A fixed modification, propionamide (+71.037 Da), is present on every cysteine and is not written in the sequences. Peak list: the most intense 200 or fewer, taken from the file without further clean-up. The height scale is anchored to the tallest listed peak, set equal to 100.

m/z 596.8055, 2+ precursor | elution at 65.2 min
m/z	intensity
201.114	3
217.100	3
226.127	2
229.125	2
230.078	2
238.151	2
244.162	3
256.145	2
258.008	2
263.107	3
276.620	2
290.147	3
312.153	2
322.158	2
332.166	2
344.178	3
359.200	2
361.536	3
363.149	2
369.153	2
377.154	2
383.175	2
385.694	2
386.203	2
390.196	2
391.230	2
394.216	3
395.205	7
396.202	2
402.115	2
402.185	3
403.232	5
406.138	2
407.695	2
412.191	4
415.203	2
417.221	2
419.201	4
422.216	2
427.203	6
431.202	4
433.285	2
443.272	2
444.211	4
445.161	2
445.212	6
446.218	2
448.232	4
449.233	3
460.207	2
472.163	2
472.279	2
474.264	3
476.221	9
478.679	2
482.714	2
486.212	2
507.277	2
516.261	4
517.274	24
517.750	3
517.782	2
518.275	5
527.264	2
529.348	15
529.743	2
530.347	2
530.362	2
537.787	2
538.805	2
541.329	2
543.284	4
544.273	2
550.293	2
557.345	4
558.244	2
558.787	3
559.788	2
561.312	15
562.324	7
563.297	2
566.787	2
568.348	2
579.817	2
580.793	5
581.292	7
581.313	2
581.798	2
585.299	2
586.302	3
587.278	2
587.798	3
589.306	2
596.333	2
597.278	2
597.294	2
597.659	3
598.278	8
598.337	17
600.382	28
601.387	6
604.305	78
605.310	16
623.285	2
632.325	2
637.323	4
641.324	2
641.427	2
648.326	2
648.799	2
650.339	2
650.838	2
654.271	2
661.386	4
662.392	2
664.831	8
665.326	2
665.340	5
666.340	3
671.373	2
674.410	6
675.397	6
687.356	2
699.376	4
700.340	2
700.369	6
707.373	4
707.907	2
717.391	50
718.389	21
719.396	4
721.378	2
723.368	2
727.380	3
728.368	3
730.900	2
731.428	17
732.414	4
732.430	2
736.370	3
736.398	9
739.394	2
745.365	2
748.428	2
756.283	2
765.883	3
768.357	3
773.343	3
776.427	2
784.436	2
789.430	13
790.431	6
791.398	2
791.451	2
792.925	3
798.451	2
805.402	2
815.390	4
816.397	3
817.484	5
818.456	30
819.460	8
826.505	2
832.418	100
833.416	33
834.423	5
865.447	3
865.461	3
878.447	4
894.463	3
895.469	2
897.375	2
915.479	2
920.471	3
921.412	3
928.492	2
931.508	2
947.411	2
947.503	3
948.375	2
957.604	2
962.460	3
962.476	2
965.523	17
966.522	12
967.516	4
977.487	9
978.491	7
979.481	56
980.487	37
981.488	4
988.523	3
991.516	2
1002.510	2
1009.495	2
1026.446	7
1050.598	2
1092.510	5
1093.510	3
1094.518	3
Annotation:
- 290.15: y2
- 403.23: y3
- 517.27: y4
- 604.31: y5
- 717.39: y6
- 359.20: y6²⁺
- 832.42: y7
- 979.48: y8
- 476.22: b5
- 589.31: b6
- 386.20: y3-NH3
- 586.30: y5-H2O
- 587.28: y5-NH3
- 699.38: y6-H2O
- 700.37: y6-NH3
- 815.39: y7-NH3
- 962.46: y8-NH3
- 773.34: b8-NH3
- 587.80: p-H2O²⁺
- 518.28: y4 iso1
- 605.31: y5 iso1
- 718.39: y6 iso1
- 719.40: y6 iso2
- 816.40: y7-NH3 iso1
- 833.42: y7 iso1
- 834.42: y7 iso2
- 980.49: y8 iso1
- 981.49: y8 iso2
What it could be:
#1 GGVFDISNLDR	very high, 99%
Elemental formula: C51H81N15O18
Monoisotopic mass: 1191.5884 Da
Explained intensity: 43%
Bond coverage: 7 of 10
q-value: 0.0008
Protein match: Creatine kinase U-type, mitochondrial (CKMT1A, P12532)
Position in protein: 364-374

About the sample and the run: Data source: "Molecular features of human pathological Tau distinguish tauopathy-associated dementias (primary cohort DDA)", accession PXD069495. This one is from Homo sapiens. Sample conditions: material: cerebral cortex; clinical group: chronic traumatic encephalopathy; extract: sarkosyl-insoluble fraction. Enzyme used for proteolysis: trypsin. The instrument used was timsTOF Pro.